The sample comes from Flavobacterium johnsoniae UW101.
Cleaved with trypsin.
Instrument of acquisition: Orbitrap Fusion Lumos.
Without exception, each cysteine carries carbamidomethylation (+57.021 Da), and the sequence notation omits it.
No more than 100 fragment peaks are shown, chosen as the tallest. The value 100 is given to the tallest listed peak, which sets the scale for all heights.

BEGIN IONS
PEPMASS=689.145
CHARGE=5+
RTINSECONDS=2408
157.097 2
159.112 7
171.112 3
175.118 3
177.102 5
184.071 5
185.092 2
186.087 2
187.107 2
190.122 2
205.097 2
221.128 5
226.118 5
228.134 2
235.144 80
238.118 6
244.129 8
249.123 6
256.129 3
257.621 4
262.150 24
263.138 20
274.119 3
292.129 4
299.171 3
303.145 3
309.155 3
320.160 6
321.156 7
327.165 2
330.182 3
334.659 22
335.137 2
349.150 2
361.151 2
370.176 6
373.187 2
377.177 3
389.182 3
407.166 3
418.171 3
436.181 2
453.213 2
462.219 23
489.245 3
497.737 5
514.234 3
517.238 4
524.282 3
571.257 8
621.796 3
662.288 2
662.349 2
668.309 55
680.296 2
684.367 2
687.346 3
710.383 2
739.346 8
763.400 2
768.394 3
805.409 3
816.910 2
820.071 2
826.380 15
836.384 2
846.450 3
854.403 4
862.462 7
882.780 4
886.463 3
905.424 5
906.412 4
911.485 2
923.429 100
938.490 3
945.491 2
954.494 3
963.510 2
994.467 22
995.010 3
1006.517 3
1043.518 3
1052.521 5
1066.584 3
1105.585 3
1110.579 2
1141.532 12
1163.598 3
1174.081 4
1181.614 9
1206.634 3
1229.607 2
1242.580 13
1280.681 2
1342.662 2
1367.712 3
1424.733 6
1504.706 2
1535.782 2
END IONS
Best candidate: YVGSGFSVGLQGSVN(+0.98)KIDKYVTFAPSAPGHDSR
P(correct): 95%
Mods: deamidation on N15 | Backbone bonds with an ion: 20 of 32 | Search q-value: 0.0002 | From protein: OmpA/MotB domain protein (Fjoh_0697, A5FM39) | Residues: 78-110 | Measured neutral mass: 3440.689 Da
Assignments:
y9	923.429
a2	235.144
y6	668.309
y2	262.150
y9 2+	462.219
y6 2+	334.659
y10	994.467
b2	263.138
y8	826.380
y12	1242.580
y11	1141.532
y5	571.257
y7	739.346
internal N(+0.98)K	244.129
internal SV-CO	159.112
y7 2+	370.176
internal APS-H2O	238.118
internal TF	249.123
b3	320.160
internal APG	226.118
y9-H2O	905.424
internal TF-CO	221.128
y19 2+	1052.521
y10 2+	497.737
internal GF-CO	177.102
y9-NH3	906.412
y4 2+	257.621
y22 2+	1174.081
internal SGF	292.129
b9	854.403
y18 2+	995.010
internal GLQ	299.171
internal GL	171.112
y19-H2O 2+	1043.518
internal APS	256.129
internal SGF-H2O	274.119
internal PGHD	407.166
y1	175.118
b4-H2O	389.182
y4	514.234
y3	377.177
y12 2+	621.796
b9-H2O	836.384
b7-H2O	680.296
internal VG	157.097
y14	1504.706
y15 2+	816.910
internal APSA	327.165
internal GSGF	349.150
y23-NH3 2+	1229.607
y9-H2O 2+	453.213
internal GF	205.097
internal QG	186.087
internal SV	187.107
internal PS	185.092